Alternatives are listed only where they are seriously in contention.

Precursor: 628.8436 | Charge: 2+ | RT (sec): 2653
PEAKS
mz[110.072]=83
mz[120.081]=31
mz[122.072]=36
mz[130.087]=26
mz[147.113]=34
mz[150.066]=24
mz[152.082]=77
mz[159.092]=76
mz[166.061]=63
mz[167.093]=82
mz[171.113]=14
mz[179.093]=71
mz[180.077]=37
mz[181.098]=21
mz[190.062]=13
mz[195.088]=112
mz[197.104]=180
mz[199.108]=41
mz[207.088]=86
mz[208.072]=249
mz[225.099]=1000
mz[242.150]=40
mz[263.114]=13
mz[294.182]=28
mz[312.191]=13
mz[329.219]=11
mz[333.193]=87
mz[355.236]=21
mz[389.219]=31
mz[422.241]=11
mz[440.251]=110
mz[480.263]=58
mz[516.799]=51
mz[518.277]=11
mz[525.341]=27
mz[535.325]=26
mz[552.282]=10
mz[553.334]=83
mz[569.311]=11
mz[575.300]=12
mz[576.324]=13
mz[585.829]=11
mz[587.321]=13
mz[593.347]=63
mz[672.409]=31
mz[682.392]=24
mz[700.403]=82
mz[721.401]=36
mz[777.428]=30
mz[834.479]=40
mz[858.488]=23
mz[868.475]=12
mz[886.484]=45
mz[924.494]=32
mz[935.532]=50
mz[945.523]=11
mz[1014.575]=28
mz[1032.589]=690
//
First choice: SHPTIQLFWK [near certain, 99%]
Explained intensity: 75% | Cleavages seen: 7 of 9 | Protein: Probable E3 ubiquitin-protein ligase HERC6 (HERC6, Q8IVU3) | Species: Homo sapiens | Neutral mass: 1255.673 Da
Assigned peaks:
110.072 → imm H
120.081 → imm F
130.087 → y1-NH3
147.113 → y1
159.092 → imm W
171.113 → int. PT-CO
181.098 → int. PT-H2O
197.104 → a2
199.108 → int. PT
207.088 → b2-H2O
225.099 → b2
242.150 → int. IQ
294.182 → int. PTI-H2O
312.191 → int. PTI
333.193 → y2
355.236 → int. IQL
389.219 → b7++
440.251 → int. PTIQ
480.263 → y3
516.799 → y8++
518.277 → b5-H2O
553.334 → int. PTIQL
575.300 → int. QLFW
576.324 → y4-NH3
593.347 → y4
700.403 → int. PTIQLF
721.401 → y5
777.428 → b7
924.494 → b8
935.532 → y7
1014.575 → y8-H2O
1032.589 → y8

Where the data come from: Sample source (organism): Homo sapiens. Protease for the digest: trypsin. The fragmentation method was HCD.